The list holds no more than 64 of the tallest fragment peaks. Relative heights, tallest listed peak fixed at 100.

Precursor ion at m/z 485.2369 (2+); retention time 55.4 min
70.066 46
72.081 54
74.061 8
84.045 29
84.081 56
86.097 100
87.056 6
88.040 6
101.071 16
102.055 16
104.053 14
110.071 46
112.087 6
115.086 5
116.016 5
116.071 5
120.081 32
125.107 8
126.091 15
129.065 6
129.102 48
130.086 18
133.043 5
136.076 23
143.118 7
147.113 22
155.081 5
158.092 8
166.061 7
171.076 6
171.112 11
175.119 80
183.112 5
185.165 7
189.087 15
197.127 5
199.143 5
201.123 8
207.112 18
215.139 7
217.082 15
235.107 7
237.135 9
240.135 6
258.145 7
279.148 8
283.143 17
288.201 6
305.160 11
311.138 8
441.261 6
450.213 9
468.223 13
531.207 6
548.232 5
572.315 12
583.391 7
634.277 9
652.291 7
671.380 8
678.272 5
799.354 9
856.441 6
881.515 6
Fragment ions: 147.113 y1, 652.291 y5, 799.354 y6, 171.112 b1, 548.232 b4, 129.102 y1-H2O, 130.086 y1-NH3, 258.145 y2-NH3, 634.277 y5-H2O, 531.207 b4-NH3, 678.272 b5-NH3, 143.118 a1, 84.045 immonium Q-NH3, 84.081 immonium K-NH3, 88.040 immonium D, 101.071 immonium Q, 120.081 immonium F
Leading candidate: [Acetyl]-KFDDFQK
Confidence in the match: 30%
Could also be: K[Acetyl]FDDFQK, probability 10%; another sequence or form, probability 60%
Positional isomers that this scan does not fully resolve.
Observed mass: 968.459 Da

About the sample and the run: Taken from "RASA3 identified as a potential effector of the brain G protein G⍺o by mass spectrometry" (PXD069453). The biological source of the sample is Mus musculus. Sample conditions: material: whole brain lysate immunoprecipitate; treatment: control IgG IP; extract: gel plug in-gel tryptic digest. The proteins had been digested by trypsin. The spectra were recorded on Q Exactive Plus.